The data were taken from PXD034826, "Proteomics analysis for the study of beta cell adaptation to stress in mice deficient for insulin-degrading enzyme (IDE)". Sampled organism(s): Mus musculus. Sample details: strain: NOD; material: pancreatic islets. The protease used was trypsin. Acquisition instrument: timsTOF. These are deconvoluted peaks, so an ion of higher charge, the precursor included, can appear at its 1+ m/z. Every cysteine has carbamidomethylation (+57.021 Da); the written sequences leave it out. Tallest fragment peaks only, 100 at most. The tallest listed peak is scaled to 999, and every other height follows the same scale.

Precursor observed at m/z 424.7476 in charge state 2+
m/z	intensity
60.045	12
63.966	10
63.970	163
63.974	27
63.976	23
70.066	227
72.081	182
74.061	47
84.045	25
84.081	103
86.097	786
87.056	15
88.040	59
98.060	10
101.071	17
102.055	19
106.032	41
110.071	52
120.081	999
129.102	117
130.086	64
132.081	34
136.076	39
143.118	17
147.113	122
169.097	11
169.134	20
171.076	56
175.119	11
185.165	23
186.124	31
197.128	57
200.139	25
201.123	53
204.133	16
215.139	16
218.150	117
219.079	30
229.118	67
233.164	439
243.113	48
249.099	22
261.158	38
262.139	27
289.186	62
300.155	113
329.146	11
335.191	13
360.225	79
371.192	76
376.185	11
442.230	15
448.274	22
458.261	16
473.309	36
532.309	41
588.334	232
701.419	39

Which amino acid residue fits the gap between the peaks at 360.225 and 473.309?
The two peaks differ by 113.084; this matches leucine or isoleucine (L/I), residue mass 113.084.

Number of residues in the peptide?
Peptide length = 8 residues.

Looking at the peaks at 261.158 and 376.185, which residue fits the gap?
Gap of 115.027 observed, consistent with residue mass 115.027 for aspartate (D).

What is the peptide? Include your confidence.
FIDIAAAK
Match probability: 0.99
Alternatives: none in contention

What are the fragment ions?
mz,ion
147.113,y1
218.150,y2
289.186,y3
360.225,y4
473.309,y5
588.334,y6
701.419,y7
261.158,b2
376.185,b3
129.102,y1-H2O
130.086,y1-NH3
200.139,y2-H2O
201.123,y2-NH3
233.164,a2
229.118,int(ID)
300.155,int(DIA)
371.192,int(DIAA)
84.081,immonium K-NH3
86.097,immonium L/I
88.040,immonium D
120.081,immonium F